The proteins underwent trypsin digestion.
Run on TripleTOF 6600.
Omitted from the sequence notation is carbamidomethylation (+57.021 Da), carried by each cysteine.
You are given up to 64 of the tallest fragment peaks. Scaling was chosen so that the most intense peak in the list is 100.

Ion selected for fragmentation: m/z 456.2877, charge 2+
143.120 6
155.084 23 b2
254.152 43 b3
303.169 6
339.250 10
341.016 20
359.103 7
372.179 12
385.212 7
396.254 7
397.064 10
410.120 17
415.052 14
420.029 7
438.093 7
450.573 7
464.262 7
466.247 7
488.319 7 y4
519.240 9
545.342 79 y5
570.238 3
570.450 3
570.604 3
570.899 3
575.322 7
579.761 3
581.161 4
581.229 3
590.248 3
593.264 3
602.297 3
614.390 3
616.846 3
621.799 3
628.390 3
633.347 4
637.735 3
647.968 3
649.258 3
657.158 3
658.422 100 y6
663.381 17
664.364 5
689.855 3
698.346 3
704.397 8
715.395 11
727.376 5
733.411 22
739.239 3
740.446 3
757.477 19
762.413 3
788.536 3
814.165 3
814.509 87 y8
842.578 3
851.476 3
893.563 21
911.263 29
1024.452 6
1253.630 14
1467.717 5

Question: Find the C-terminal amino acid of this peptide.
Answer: Arginine, symbol R.

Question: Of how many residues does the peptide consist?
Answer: It contains 9 residues.

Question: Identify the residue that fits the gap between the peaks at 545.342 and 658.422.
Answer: That is a gap of 113.080, so it matches leucine or isoleucine (L/I) (residue mass 113.084).

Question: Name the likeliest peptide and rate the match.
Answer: PGVIGTVLR
Match probability: 85%
Lower-ranked matches: PGVLVGKNK, probability 15%
More than one peptide fits the precursor and some of the fragments.

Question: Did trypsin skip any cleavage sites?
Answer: Missed cleavages: none.

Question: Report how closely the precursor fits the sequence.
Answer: m/z (calc) = 456.2873; error = +0.9 ppm.

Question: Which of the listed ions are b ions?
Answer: b2 and b3.

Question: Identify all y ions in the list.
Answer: y4, y5, y6 and y8.